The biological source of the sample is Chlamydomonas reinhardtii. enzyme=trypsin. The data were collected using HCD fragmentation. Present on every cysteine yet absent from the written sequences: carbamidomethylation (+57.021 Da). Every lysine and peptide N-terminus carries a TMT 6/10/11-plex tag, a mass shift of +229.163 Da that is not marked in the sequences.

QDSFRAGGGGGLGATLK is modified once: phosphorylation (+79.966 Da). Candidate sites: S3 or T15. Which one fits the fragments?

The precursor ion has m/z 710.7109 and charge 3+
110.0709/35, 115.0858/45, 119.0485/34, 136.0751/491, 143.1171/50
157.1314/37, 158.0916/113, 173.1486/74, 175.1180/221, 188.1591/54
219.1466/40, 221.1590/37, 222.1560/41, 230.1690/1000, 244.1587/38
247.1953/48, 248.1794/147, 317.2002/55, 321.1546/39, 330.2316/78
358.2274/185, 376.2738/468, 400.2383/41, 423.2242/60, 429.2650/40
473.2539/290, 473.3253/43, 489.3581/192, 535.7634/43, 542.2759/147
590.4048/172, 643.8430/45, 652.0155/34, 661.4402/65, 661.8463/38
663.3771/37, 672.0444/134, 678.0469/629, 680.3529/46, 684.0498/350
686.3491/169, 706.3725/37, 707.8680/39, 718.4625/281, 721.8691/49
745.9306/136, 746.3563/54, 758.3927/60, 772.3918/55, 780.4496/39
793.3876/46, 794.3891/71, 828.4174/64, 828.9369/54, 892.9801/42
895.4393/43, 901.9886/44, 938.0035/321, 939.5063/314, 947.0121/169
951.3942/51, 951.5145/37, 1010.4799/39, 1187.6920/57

Ion(s) y3 at 590.4048, y5 at 718.4625 and y14 2+ at 745.9306: match for S3, no match for T15. Answer: S3 (QDS(+79.97)FRAGGGGGLGATLK).

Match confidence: 0.99
Annotated peaks:
230.17 → whole tag
678.05 → precursor-H3PO4 3+
376.27 → y1
473.25 → b2
718.46 → y5
489.36 → y2
358.23 → b1
590.40 → y3
686.35 → b13-H3PO4 2+
542.28 → b3-H3PO4
745.93 → y14 2+
330.23 → a1
661.44 → y4
423.22 → b5-H3PO4 2+
1187.69 → y12
772.39 → b15-H3PO4 2+
828.94 → b16-H3PO4 2+
721.87 → b14-H3PO4 2+
780.45 → y15-H3PO4 2+